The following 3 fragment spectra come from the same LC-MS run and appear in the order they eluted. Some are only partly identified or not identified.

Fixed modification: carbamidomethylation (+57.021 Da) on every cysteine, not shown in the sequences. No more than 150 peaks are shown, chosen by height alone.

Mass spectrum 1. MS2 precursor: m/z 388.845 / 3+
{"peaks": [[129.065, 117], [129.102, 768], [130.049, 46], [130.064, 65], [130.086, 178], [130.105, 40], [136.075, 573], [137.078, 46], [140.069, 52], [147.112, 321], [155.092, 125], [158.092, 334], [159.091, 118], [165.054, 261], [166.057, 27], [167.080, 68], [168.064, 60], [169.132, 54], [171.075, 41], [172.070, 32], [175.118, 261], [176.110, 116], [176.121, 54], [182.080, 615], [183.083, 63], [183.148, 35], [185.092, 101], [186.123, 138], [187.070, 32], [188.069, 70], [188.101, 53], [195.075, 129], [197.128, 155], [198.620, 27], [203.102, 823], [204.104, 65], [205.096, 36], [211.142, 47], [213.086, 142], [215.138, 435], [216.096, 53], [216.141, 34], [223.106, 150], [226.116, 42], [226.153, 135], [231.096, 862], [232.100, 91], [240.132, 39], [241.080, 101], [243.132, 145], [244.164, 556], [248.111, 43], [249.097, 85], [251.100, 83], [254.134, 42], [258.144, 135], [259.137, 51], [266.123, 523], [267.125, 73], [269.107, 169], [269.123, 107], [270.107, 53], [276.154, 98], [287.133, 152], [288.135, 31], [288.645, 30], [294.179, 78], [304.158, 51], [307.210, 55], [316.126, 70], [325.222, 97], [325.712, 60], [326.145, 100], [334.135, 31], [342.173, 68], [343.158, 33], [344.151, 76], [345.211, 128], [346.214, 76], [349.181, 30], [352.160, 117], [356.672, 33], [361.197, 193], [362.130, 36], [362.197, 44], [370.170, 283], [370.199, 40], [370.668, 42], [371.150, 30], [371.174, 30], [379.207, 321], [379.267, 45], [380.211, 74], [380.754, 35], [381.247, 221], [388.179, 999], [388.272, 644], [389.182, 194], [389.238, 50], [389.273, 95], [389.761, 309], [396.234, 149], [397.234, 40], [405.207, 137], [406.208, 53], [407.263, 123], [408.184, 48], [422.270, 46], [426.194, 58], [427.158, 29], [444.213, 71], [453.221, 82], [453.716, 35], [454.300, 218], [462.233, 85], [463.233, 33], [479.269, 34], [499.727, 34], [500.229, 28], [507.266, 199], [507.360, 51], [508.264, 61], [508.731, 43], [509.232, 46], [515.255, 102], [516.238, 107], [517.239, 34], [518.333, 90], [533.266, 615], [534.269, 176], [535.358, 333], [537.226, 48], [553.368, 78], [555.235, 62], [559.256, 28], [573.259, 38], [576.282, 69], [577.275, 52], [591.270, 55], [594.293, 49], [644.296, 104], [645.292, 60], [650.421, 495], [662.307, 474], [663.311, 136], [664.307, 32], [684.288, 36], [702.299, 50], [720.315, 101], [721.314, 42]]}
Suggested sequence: EEGKEEWEK picked at isotope +1 (prob. 85%)
Formula: C50H74N12O20
Intensity explained: 18%
From protein: Titin (Ttn, A2ASS6)
Observed mass: 1163.513 Da (M+1 peak)
Peak annotations: {"129.10": "y1-H2O", "130.09": "y1-NH3", "147.11": "y1", "159.09": "imm. W", "223.11": "y3-NH3²⁺", "231.10": "a2", "232.10": "a2 M+1", "241.08": "b2-H2O", "258.14": "y2-H2O", "276.15": "y2", "287.13": "b5²⁺", "426.19": "b4-H2O", "444.21": "b4", "453.22": "y7²⁺", "462.23": "y3", "463.23": "y3 M+1", "508.73": "y8-H2O²⁺", "509.23": "y8-NH3²⁺", "555.24": "b5-H2O", "573.26": "b5", "591.27": "y4", "684.29": "b6-H2O", "702.30": "b6", "720.32": "y5", "721.31": "y5 M+1"}

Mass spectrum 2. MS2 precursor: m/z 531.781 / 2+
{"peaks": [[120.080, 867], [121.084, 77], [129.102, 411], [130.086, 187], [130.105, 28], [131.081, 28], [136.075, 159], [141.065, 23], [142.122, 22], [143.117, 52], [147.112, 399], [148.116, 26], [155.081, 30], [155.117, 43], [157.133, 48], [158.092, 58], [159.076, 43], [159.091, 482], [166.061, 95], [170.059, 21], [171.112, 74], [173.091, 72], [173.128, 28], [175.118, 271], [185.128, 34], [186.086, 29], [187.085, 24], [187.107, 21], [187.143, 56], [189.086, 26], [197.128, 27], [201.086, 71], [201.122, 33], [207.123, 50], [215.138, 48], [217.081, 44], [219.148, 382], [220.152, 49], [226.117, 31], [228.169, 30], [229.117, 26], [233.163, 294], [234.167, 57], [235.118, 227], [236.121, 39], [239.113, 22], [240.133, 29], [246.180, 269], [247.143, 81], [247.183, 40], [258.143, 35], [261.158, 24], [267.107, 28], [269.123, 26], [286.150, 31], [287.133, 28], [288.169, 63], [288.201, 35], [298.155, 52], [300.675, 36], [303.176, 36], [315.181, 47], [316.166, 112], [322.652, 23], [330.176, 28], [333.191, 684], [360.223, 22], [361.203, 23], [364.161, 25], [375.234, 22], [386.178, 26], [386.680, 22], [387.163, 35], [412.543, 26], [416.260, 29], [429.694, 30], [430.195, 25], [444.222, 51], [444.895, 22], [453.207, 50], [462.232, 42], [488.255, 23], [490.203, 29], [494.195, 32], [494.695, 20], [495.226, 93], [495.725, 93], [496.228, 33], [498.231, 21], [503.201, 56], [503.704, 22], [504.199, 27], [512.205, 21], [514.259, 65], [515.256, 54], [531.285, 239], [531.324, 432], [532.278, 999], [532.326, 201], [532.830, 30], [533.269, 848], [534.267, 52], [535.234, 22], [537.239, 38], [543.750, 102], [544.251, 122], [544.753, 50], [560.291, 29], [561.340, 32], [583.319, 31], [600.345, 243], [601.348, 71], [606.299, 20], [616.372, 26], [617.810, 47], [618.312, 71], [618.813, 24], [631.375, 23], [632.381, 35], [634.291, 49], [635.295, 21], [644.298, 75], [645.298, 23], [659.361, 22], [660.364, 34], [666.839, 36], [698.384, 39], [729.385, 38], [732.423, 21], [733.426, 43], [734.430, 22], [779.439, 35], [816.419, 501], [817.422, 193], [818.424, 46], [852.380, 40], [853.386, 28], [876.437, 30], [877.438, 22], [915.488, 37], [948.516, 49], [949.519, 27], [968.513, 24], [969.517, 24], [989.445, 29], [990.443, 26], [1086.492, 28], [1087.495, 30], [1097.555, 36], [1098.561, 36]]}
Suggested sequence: FVSEPQSIR (prob. 99%)
Formula: C47H75N13O15
Intensity explained: 24%
From protein: Titin (Ttn, A2ASS6)
Observed mass: 1061.547 Da
Peak annotations: {"120.08": "imm. F", "121.08": "imm. F M+1", "158.09": "y1-NH3", "175.12": "y1", "219.15": "a2", "220.15": "a2 M+1", "247.14": "b2", "288.20": "y2", "300.68": "y5²⁺", "316.17": "b3-H2O", "375.23": "y3", "583.32": "y5-NH3", "600.35": "y5", "601.35": "y5 M+1", "729.39": "y6", "816.42": "y7", "817.42": "y7 M+1", "818.42": "y7 M+2", "915.49": "y8"}

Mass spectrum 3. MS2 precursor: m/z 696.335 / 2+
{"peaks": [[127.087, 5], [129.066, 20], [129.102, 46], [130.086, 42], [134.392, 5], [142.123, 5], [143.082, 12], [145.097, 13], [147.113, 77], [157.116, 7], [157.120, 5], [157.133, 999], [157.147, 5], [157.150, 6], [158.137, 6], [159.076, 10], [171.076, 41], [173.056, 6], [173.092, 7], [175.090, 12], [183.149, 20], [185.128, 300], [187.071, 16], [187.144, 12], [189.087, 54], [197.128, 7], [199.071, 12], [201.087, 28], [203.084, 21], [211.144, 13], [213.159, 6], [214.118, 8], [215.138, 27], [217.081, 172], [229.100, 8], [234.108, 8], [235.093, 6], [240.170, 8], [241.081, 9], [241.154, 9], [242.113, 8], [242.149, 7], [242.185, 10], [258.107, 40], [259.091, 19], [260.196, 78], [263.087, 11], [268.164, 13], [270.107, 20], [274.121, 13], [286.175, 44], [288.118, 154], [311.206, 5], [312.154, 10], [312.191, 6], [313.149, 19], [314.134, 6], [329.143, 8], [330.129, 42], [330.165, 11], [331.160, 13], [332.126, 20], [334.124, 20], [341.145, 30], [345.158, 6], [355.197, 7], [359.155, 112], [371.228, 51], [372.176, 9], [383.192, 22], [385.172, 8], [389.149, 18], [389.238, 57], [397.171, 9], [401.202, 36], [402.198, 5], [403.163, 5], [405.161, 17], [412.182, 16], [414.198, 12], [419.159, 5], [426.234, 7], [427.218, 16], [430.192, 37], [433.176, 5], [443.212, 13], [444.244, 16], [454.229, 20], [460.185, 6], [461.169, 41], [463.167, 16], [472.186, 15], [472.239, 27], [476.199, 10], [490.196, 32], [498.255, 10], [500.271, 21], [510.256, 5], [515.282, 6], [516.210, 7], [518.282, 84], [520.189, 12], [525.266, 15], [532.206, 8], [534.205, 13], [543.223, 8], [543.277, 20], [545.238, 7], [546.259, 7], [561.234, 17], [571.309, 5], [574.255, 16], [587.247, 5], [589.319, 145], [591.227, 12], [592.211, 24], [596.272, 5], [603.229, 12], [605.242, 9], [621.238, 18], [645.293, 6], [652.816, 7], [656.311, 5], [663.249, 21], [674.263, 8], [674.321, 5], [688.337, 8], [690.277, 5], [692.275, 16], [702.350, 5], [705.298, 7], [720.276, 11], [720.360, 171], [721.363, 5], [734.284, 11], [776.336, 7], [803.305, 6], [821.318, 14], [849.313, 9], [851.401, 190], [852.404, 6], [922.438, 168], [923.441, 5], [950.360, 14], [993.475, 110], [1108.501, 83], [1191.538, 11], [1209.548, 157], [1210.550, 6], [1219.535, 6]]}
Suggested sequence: not identified
Observed mass: 1390.655 Da

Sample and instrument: Taxon: Mus musculus. The sample: strain: C57BL/6J; material: quadriceps muscle; extract: multiplexed kinase inhibitor bead enrichment. The digesting enzyme was trypsin. Peptides were fragmented with HCD and the spectra were recorded on Q Exactive HF.